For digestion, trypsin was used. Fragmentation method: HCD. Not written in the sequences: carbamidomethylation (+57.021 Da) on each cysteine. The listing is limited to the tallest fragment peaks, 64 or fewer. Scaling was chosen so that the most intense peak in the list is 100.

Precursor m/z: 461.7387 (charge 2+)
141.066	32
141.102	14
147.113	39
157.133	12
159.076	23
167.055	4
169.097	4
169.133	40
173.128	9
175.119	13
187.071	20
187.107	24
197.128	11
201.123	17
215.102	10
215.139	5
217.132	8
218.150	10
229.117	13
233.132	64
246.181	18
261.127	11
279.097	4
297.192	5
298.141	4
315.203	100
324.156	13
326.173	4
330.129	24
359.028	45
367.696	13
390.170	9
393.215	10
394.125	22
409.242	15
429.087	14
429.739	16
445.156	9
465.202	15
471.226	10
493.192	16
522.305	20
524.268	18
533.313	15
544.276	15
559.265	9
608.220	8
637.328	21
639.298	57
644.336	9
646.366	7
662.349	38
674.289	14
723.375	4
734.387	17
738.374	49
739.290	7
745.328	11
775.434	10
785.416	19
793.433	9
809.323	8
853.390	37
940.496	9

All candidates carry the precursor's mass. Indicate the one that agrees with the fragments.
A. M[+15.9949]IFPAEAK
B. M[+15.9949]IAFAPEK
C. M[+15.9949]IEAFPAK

Final answer: C, M[+15.9949]IEAFPAK. Matches among the b and y ions: 5 for A, 4 for B and 8 for C.

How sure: very strong
Ions assigned: 147.113 (y1); 218.150 (y2); 315.203 (y3); 533.313 (y5); 662.349 (y6); 775.434 (y7); 261.127 (b2); 390.170 (b3); 201.123 (y2-NH3); 297.192 (y3-H2O); 644.336 (y6-H2O); 197.128 (b2-CH4SO); 326.173 (b3-CH4SO); 544.276 (b5-CH4SO); 233.132 (a2); 429.739 (precursor-CH4SO++)
Another precursor seems to contribute: ADVDDYVK (2+), giving 187.071 (b2); 246.181 (y2); 409.242 (y3); 524.268 (y4); 639.298 (y5); 853.390 (y7)